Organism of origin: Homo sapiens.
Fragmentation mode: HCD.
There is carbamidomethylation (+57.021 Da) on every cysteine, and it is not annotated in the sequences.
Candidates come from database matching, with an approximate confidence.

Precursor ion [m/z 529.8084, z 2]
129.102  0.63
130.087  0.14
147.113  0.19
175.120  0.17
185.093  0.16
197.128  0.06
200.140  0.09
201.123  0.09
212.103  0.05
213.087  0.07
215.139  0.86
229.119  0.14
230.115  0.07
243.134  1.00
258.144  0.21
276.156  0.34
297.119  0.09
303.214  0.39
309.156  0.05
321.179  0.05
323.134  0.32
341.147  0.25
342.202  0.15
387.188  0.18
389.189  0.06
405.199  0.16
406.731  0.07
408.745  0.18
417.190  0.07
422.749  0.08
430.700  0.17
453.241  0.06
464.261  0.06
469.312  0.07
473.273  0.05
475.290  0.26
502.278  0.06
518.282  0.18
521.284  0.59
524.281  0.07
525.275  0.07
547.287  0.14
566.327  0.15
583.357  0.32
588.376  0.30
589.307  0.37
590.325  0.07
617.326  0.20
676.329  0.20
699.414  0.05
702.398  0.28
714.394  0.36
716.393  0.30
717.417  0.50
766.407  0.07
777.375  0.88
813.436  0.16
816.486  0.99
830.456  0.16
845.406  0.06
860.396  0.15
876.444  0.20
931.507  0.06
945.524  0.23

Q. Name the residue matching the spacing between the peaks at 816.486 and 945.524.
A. A residue mass of 129.043, that of glutamate (E), matches the observed gap of 129.038.

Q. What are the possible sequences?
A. LEVEIAKEK (confident)

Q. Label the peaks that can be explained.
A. {"b2": 243.13, "y7": 816.49, "a2": 215.14, "y1-H2O": 129.10, "y6": 717.42, "y2": 276.16, "y5": 588.38, "y4": 475.29, "y8": 945.52, "y2-H2O": 258.14, "y1": 147.11, "y7^2": 408.75, "b3": 342.20, "b5-H2O": 566.33, "y1-NH3": 130.09, "EV internal": 229.12, "AK internal": 200.14, "EV-CO internal": 201.12, "b4-H2O": 453.24, "y8-H2O^2": 464.26, "y6-H2O": 699.41, "y8^2": 473.27}

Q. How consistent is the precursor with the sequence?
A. Expected m/z 529.8082; deviation +0.3 ppm.

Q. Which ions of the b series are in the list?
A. b2 and b3.

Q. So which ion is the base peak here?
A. m/z 243.134 represents b2, namely the first 2 residues (LE), charge 1+.

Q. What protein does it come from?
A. Plasmalemma vesicle-associated protein (PLVAP, Q9BX97), residues 168 to 176.